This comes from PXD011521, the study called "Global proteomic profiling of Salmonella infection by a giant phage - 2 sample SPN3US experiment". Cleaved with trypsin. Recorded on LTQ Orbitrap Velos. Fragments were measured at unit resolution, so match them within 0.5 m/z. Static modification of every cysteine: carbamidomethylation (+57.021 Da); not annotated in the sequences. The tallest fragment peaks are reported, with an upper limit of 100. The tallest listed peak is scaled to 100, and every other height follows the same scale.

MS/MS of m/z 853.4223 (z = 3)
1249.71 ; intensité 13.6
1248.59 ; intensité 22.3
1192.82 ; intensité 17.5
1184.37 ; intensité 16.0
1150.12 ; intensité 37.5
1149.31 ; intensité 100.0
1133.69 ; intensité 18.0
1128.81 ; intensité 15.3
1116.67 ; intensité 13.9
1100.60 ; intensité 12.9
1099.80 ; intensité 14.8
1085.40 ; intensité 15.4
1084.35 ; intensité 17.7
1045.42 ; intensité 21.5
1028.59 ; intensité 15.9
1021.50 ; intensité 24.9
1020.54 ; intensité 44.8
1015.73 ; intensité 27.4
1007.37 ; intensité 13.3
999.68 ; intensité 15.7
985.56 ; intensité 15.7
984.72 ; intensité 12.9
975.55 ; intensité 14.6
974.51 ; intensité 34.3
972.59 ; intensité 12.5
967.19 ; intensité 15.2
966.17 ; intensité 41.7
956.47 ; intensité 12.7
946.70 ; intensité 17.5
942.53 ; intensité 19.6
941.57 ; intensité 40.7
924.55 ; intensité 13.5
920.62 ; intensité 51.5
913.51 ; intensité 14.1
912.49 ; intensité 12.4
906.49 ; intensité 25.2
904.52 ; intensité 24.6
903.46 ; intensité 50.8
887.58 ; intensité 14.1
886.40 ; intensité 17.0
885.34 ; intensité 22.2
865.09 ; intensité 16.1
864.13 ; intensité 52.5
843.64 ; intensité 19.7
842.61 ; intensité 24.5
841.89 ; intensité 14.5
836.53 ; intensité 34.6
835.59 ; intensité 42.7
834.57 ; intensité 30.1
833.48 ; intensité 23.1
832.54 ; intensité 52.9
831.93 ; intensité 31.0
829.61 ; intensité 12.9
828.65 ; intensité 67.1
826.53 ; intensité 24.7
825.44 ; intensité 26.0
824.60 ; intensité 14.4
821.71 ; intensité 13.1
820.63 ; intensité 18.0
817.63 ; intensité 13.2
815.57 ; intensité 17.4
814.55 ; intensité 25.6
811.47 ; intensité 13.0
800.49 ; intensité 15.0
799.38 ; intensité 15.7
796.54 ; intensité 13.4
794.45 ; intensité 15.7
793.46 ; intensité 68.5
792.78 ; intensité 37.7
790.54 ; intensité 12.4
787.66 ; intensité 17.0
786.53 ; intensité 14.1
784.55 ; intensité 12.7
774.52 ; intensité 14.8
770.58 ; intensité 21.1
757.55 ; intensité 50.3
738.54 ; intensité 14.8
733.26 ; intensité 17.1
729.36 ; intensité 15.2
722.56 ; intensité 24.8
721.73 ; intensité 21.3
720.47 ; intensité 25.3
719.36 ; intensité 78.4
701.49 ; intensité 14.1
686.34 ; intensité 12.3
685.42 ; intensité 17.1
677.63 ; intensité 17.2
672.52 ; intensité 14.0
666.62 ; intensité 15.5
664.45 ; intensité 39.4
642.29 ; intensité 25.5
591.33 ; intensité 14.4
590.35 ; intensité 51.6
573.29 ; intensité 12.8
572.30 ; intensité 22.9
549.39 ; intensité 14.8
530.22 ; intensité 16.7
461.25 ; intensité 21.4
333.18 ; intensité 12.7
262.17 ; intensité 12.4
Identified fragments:
262.17 → y2
333.18 → y3
461.25 → y4
590.35 → y5
719.36 → y6
832.54 → y7
903.46 → y8
974.51 → y9
1116.67 → y11
729.36 → b7
941.57 → b9
757.55 → b15++
792.78 → b16++
828.65 → b17++
864.13 → b18++
920.62 → b19++
1149.31 → b23++
1192.82 → b24++
572.30 → y5-H2O
956.47 → y9-H2O
825.44 → b8-NH3
913.51 → a9
591.33 → y5 M+1
720.47 → y6 M+1
833.48 → y7 M+1
904.52 → y8 M+1
942.53 → b9 M+1
975.55 → y9 M+1
Top hit: VTQQNASLVE(me)ESAAAAAALEEQASR [0.60]; alternatively VTQQNASLVEE(me)SAAAAAALEEQASR [0.25]
Same sequence; the site is what is uncertain.
Measured neutral mass: 2557.245 Da